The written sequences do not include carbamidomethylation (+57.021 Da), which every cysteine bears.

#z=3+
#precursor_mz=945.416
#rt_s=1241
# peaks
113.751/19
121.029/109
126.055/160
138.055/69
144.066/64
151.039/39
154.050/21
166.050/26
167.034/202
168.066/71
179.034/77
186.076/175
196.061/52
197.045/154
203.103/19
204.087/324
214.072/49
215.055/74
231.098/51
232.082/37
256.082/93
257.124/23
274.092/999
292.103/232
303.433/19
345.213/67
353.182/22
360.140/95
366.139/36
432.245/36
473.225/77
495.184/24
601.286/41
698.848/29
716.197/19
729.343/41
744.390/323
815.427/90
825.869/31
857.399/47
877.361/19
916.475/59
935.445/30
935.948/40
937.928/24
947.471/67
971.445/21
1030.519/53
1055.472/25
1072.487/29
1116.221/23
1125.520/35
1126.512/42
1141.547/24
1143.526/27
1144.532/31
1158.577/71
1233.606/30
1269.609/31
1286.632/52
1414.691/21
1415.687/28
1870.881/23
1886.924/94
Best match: TEELQQQNTAPTNSPTK with O-linked sugar of composition HexNAc1Hex1NeuAc2 (+947.323 Da); the site is not settled (confidence 90%)
Marked peaks: 138.055 = HexNAc fragment oxonium, 144.066 = HexNAc fragment oxonium, 168.066 = HexNAc-2H2O oxonium, 186.076 = HexNAc-H2O oxonium, 203.103 = a2, 204.087 = HexNAc oxonium, 231.098 = b2, 257.124 = QQ internal, 274.092 = NeuAc-H2O oxonium, 292.103 = NeuAc oxonium, 345.213 = y3, 360.140 = b3, 366.139 = HexHexNAc oxonium, 432.245 = y4, 473.225 = b4, 601.286 = b5, 698.848 = y13-H2O(2+), 729.343 = b6, 744.390 = y7, 815.427 = y8, 857.399 = b7, 916.475 = y9, 971.445 = b8, 1030.519 = y10, 1055.472 = b9-NH3, 1072.487 = b9, 1125.520 = b10-H2O, 1126.512 = b10-NH3, 1141.547 = y11-NH3, 1143.526 = b10, 1144.532 = b10+i, 1158.577 = y11, 1269.609 = y12-NH3, 1286.632 = y12, 1414.691 = y13, 1415.687 = y13+i, 1886.924 = Y0

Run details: The enzyme used for digestion was trypsin. For these measurements the instrument was Q Exactive HF-X.